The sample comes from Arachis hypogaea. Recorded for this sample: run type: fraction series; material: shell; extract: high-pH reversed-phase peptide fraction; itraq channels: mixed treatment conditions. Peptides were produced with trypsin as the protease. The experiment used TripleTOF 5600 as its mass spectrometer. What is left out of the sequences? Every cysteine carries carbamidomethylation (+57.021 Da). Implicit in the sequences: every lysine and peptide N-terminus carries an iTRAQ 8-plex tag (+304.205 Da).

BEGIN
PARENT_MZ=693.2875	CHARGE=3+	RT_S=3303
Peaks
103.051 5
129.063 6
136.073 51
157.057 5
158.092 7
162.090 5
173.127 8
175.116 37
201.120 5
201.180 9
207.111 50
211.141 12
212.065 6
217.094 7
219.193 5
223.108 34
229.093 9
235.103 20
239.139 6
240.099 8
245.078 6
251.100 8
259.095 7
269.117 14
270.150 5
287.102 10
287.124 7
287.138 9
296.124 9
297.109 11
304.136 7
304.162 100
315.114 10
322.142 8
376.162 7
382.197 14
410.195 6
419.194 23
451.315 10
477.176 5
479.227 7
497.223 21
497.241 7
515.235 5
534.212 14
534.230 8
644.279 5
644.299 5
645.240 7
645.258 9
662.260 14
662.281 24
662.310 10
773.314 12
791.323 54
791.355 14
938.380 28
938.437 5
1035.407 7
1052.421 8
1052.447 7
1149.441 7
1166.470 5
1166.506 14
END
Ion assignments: none
Candidate peptides: unknown
Measured neutral mass: 2076.841 Da